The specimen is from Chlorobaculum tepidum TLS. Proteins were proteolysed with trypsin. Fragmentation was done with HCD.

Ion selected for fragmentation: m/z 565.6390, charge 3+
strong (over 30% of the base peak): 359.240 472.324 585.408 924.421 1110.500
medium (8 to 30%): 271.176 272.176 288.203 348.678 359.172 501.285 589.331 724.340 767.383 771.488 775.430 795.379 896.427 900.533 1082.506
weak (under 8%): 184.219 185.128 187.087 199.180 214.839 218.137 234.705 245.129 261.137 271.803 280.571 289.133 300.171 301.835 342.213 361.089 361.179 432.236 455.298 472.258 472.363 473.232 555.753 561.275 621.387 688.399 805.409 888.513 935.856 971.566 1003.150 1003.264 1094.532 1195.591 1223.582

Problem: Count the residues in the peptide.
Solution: It contains 14 residues.

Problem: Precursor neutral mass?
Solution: In daltons, 1693.895, from (m/z − 1.00728) × 3.

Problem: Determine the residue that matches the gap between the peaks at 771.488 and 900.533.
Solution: The match is glutamate (E): gap 129.045, residue mass 129.043.

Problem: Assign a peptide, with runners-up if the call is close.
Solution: GAFREYAEWLIALR, 99%

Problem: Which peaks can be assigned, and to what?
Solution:
| m/z | ion |
|---|---|
| 472.324 | y4 |
| 924.421 | b8 |
| 585.408 | y5 |
| 359.240 | y3 |
| 1110.500 | b9 |
| 771.488 | y6 |
| 795.379 | b7 |
| 896.427 | a8 |
| 1082.506 | a9 |
| 767.383 | a7 |
| 288.203 | y2 |
| 271.176 | y2-NH3 |
| 724.340 | b6 |
| 272.176 | internal WL-CO |
| 900.533 | y7 |
| 342.213 | y3-NH3 |
| 1195.591 | a10 |
| 971.566 | y8 |
| 1223.582 | b10 |
| 185.128 | internal IA |
| 555.753 | b9²⁺ |
| 432.236 | b4 |
| 561.275 | b5 |
| 455.298 | y4-NH3 |
| 300.171 | internal WL |
Probably co-isolated: WFPFNILSVVQQSK, charge 3, m/z 564.97; its peaks: y5 589.331, y6 688.399, y7 775.430, y8 888.513